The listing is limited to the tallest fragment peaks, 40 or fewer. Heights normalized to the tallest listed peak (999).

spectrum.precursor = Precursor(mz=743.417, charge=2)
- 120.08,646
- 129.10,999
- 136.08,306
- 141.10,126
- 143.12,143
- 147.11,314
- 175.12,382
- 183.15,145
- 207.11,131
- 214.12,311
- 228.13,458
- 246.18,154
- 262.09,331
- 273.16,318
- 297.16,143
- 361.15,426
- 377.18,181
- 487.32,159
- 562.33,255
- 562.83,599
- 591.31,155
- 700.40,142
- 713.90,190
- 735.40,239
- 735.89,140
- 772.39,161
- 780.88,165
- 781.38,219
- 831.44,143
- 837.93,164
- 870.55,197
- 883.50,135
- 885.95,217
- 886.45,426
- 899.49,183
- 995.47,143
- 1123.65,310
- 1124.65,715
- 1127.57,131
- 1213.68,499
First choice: SK(cam)DDLQAAIQLVK (0.60); or (cam)-SKDDLQAAIQLVK (0.10)
These differ only in where the modification sits.
Ions assigned for the first candidate:
- 120.08,646 none
- 129.10,999 y1-H2O
- 136.08,306 none
- 141.10,126 none
- 143.12,143 none
- 147.11,314 y1
- 175.12,382 none
- 183.15,145 none
- 207.11,131 none
- 214.12,311 none
- 228.13,458 none
- 246.18,154 y2
- 262.09,331 none
- 273.16,318 b2
- 297.16,143 none
- 361.15,426 none
- 377.18,181 none
- 487.32,159 y4
- 562.33,255 none
- 562.83,599 none
- 591.31,155 none
- 700.40,142 none
- 713.90,190 none
- 735.40,239 none
- 735.89,140 none
- 772.39,161 none
- 780.88,165 none
- 781.38,219 none
- 831.44,143 none
- 837.93,164 none
- 870.55,197 y8
- 883.50,135 none
- 885.95,217 none
- 886.45,426 none
- 899.49,183 none
- 995.47,143 none
- 1123.65,310 none
- 1124.65,715 none
- 1127.57,131 b10
- 1213.68,499 y11

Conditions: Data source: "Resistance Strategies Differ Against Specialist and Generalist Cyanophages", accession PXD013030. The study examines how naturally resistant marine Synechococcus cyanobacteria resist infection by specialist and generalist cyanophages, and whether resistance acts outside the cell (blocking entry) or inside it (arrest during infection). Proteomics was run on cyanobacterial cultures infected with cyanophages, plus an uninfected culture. Enzyme used for proteolysis: trypsin. Precursors were fragmented using HCD; instrument: Q Exactive.